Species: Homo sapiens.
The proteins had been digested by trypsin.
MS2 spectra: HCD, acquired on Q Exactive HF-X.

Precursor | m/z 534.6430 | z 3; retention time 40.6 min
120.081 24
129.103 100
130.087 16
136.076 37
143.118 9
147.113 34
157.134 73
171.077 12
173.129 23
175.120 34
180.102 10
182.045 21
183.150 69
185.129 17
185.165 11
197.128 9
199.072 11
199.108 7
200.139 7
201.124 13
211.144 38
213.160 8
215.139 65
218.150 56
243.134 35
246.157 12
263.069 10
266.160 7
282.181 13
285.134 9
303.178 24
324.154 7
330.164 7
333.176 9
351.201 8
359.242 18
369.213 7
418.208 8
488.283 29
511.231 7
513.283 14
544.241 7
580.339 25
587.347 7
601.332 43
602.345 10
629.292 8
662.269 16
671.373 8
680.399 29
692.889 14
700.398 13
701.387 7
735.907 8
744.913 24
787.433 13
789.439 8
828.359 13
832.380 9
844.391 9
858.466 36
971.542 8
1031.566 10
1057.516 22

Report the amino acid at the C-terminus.
Lysine (K)

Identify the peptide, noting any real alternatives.
LESIKEITNLKDAK
How sure: 99%

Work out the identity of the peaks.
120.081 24 ?
129.103 100 y1-H2O
130.087 16 y1-NH3
136.076 37 ?
143.118 9 ?
147.113 34 y1
157.134 73 ?
171.077 12 ?
173.129 23 ?
175.120 34 ?
180.102 10 ?
182.045 21 ?
183.150 69 ?
185.129 17 ?
185.165 11 ?
197.128 9 ?
199.072 11 ?
199.108 7 ?
200.139 7 y2-H2O
201.124 13 y2-NH3
211.144 38 ?
213.160 8 ?
215.139 65 a2
218.150 56 y2
243.134 35 b2
246.157 12 ?
263.069 10 ?
266.160 7 ?
282.181 13 ?
285.134 9 ?
303.178 24 ?
324.154 7 ?
330.164 7 b3
333.176 9 y3
351.201 8 ?
359.242 18 ?
369.213 7 ?
418.208 8 ?
488.283 29 ?
511.231 7 ?
513.283 14 ?
544.241 7 ?
580.339 25 y10^2
587.347 7 ?
601.332 43 ?
602.345 10 ?
629.292 8 ?
662.269 16 ?
671.373 8 y6-NH3
680.399 29 y12^2
692.889 14 b12^2
700.398 13 b6
701.387 7 ?
735.907 8 y13-H2O^2
744.913 24 y13^2
787.433 13 ?
789.439 8 y7
828.359 13 ?
832.380 9 ?
844.391 9 ?
858.466 36 ?
971.542 8 ?
1031.566 10 y9
1057.516 22 ?

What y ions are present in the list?
y1, y2, y3, y7, y9, y10, y12 and y13.

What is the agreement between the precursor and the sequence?
m/z (calc) = 534.6418; error = +2.2 ppm.

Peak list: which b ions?
b2, b3, b6 and b12.

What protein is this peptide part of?
Early endosome antigen 1 (EEA1, Q15075), residues 1152 to 1165.